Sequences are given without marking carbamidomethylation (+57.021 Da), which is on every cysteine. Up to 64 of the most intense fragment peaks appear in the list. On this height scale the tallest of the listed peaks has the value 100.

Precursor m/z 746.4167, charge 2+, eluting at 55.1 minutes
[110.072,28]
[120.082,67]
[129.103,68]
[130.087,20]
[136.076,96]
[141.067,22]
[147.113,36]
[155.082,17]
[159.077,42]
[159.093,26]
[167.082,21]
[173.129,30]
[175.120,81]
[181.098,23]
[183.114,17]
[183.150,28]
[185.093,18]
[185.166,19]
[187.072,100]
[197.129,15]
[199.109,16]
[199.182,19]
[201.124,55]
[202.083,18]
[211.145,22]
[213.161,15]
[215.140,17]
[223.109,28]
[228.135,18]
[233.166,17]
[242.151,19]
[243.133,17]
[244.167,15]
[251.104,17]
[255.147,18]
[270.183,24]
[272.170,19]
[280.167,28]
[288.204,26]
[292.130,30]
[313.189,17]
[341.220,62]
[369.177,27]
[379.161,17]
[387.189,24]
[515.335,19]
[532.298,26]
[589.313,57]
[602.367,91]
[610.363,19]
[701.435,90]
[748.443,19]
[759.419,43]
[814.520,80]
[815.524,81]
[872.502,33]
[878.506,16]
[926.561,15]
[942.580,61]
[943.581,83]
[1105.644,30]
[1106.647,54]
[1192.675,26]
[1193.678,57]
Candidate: GELSYQLVSNIIR
Probability correct: 0.99
PTMs: none; Formula: C66H110N18O21; Theoretical neutral mass: 1490.8093 Da; Precursor mass error: +6.4 ppm; Intensity explained: 42%; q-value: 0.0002; Measured neutral mass: 1490.819 Da
Explained peaks: immonium Y 136.076, a2 159.077, y1 175.120, b2 187.072, y2 288.204, internal QLV 341.220, b4-H2O 369.177, internal SYQ 379.161, b4 387.189, y4 515.335, y5 602.367, y6 701.435, y7 814.520, y7 isotope 815.524, y8 942.580, y9 1105.644, y10 1192.675

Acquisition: enzyme=trypsin. Spectra from Q Exactive HF-X, fragmentation method HCD.